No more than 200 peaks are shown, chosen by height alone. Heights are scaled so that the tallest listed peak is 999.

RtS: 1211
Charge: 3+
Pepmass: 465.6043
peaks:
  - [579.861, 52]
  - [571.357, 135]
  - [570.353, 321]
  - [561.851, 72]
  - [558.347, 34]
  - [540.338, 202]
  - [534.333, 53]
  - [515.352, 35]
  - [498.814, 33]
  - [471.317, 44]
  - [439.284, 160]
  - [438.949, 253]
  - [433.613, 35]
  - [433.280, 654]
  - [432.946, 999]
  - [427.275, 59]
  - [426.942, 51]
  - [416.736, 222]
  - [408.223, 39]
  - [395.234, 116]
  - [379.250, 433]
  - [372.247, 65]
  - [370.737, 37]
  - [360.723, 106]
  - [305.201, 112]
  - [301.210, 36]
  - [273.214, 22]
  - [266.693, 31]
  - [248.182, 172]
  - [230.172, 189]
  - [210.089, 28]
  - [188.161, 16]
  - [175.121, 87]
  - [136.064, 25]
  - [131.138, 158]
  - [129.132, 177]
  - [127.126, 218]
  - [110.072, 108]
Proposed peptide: [TMT6plex]-AAVS[Phospho]PQK[TMT6plex]R
Probability correct: 0.99
Other contenders: none
Mods: a TMT 6/10/11-plex tag on the N-terminus, phosphorylation on S4 and a TMT 6/10/11-plex tag on K7 | Monoisotopic mass: 1393.7848 Da | Precursor error: +4.5 ppm | Explained intensity: 62% | Cleavages seen: 6 of 7 | Protein match: Breast cancer metastasis-suppressor 1 (BRMS1, Q9HCU9) | Measured neutral mass: 1393.791 Da | Order taken from the database: P5-Q6
Fragment ions: 127.126: tag reporter; 129.132: tag reporter; 131.138: tag reporter; 175.121: y1; 230.172: intact tag; 266.693: y2^2+; 273.214: a1; 301.210: b1; 370.737: y4-NH3^2+; 372.247: b2; 379.250: y4^2+; 432.946: prec-H3PO4^3+; 433.280: prec-H3PO4^3+ M+1; 433.613: prec-H3PO4^3+ M+2; 471.317: b3; 498.814: y7-H3PO4^2+; 515.352: y2-NH3; 540.338: b4-H3PO4

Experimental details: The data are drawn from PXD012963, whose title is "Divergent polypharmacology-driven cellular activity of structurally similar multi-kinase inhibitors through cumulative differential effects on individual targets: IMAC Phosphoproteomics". The origin of the sample is Homo sapiens. The sample: strain: NCI-H1155; material: cells; health: lung cancer cell line; dose: 1 µM; time: 3 h; extract: IMAC phosphopeptide enrichment; tmt channels: DMSO vehicle, foretinib, cabozantinib (duplicates each). Proteolysis: trypsin. Recorded on Q Exactive.